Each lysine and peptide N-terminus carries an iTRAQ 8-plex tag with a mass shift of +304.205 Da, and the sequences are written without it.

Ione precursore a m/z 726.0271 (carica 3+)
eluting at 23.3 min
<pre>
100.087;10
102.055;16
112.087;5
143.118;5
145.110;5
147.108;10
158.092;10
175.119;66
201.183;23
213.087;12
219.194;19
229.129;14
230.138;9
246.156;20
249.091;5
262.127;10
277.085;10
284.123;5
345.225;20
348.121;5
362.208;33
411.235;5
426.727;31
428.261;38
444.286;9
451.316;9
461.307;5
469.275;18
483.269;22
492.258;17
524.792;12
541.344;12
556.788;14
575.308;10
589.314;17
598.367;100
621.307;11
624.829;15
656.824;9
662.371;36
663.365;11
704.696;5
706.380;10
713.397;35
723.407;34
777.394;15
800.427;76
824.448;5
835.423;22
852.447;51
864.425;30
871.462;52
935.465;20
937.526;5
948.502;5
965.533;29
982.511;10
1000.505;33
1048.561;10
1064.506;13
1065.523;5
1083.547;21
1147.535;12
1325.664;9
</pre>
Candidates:
1. RFDEIM[Oxidation]EASDGIM[Oxidation]VAR - 99%
PTMs: oxidation on M6 and oxidation on M13
Molecular formula: C84[13C]7H150N25[15N]O31S2
Precursor mass error: -0.6 ppm
Explained intensity: 77%
Bond coverage: 13 of 15
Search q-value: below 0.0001
Neutral mass: 2175.059 Da
Order not fixed by the main ion series: F2-D3, G11-I12
Peak annotations:
<pre>
100.087;10 ?
102.055;16 immonium E
112.087;5 immonium R-NH3
143.118;5 ?
145.110;5 ?
147.108;10 ?
158.092;10 y1-NH3
175.119;66 y1
201.183;23 ?
213.087;12 ?
219.194;19 ?
229.129;14 y2-NH3
230.138;9 ?
246.156;20 y2
249.091;5 internal M[Oxidation]E-CO
262.127;10 ?
277.085;10 internal M[Oxidation]E
284.123;5 ?
345.225;20 y3
348.121;5 internal M[Oxidation]EA
362.208;33 b3^2
411.235;5 ?
426.727;31 b4^2
428.261;38 y4-CH4SO
444.286;9 ?
451.316;9 ?
461.307;5 b1
469.275;18 ?
483.269;22 b5^2
492.258;17 y4
524.792;12 ?
541.344;12 y5-CH4SO
556.788;14 b6^2
575.308;10 ?
589.314;17 ?
598.367;100 y6-CH4SO
621.307;11 b7^2
624.829;15 ?
656.824;9 b8^2
662.371;36 y6
663.365;11 ?
704.696;5 prec-CH4SO^3
706.380;10 b3-NH3
713.397;35 y7-CH4SO
723.407;34 b3
777.394;15 y7
800.427;76 y8-CH4SO
824.448;5 ?
835.423;22 b4-NH3
852.447;51 b4
864.425;30 y8
871.462;52 y9-CH4SO
935.465;20 y9
937.526;5 ?
948.502;5 b5-NH3
965.533;29 b5
982.511;10 ?
1000.505;33 y10-CH4SO
1048.561;10 ?
1064.506;13 y10
1065.523;5 ?
1083.547;21 ?
1147.535;12 y11-CH4SO
1325.664;9 ?
</pre>

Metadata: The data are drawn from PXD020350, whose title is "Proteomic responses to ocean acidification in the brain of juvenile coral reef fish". The sample was prepared from Acanthochromis polyacanthus. The peptides result from digestion with trypsin. Mass spectrometer used: Q Exactive HF.